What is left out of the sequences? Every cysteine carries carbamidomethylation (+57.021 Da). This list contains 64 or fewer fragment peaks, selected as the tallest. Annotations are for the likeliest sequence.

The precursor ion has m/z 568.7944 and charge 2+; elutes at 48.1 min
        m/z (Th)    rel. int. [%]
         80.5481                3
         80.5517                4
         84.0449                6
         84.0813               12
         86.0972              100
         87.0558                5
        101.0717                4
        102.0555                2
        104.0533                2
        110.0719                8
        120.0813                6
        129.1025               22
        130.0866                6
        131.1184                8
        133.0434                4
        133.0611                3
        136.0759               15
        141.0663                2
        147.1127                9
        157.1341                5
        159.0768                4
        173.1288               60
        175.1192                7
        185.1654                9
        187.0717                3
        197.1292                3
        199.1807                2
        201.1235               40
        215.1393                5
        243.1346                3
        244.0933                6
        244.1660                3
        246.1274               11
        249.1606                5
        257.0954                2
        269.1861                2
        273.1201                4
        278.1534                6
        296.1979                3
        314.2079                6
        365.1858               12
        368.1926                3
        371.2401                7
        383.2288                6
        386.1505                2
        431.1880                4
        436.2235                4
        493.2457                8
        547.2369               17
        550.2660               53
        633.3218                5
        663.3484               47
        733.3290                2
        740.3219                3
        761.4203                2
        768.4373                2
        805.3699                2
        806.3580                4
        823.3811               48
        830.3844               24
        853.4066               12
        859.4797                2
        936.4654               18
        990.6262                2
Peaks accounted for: 86.0972: immonium L/I; 173.1288: a2; 550.2660: y6; 823.3811: y8; 663.3484: y7; 201.1235: b2; 129.1025: y1-H2O; 936.4654: y9; 84.0813: immonium K-NH3; 365.1858: y3; 147.1127: y1; 493.2457: y5; 314.2079: b3; 130.0866: y1-NH3; 278.1534: y2; 806.3580: y8-NH3; 273.1201: int. GGAS; 159.0768: int. AS; 133.0434: immonium C(cam); 436.2235: y4; 296.1979: b3-H2O; 141.0663: int. AS-H2O; 805.3699: y8-H2O; 104.0533: immonium M
Interpretation: SLLCIGGASMK (high)
Chemical formula: C47H85N13O15S2
Monoisotopic mass: 1135.5730 Da
Matched intensity: 68%
Backbone bonds with an ion: 9 of 10
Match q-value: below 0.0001
From protein: DEAD/DEAH box helicase (FUT82_06630, A0A0B7GQG5)
Position in protein: 106-116

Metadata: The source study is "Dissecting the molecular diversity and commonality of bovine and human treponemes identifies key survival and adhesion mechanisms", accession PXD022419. Recorded for this sample: organism: Treponema phagedenis; material: cell pellet. Protease for the digest: trypsin. Data acquired on Q Exactive.